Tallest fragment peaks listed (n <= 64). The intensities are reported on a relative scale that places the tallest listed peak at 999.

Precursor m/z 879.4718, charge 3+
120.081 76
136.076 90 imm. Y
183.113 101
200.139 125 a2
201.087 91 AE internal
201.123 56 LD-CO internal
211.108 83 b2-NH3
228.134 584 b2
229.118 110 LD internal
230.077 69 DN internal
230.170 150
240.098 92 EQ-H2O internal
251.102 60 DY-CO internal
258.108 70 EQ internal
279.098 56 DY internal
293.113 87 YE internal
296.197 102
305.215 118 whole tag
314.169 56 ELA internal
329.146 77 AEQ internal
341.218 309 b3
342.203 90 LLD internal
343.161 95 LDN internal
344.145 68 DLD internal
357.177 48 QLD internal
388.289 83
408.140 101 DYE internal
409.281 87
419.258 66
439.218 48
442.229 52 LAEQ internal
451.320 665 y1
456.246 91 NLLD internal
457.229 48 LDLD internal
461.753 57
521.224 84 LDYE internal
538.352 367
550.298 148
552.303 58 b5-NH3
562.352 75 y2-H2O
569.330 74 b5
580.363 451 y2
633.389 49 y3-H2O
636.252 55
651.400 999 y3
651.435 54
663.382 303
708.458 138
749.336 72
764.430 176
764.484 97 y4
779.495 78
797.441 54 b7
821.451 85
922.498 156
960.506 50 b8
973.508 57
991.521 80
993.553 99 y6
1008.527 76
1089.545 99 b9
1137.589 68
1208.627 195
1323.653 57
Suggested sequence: LNLLDLDYELAEQLDNIAEK(+304.21) (confidence 0.99)
Modifications: a TMTpro tag on K20; Theoretical neutral mass: 2635.3917 Da; Explained intensity: 66%; Bond coverage: 11 of 19; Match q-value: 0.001; From protein: Collagen alpha-3(VI) chain (Col6a3, E9PWQ3); Taxon: Mus musculus

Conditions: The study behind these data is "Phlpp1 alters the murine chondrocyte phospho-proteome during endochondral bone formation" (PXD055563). Organism(s): Mus musculus. Sample conditions: material: chondrocytes; extract: total protein (unenriched); fraction: 08. The protease here was trypsin. MS instrument: Orbitrap Fusion Lumos.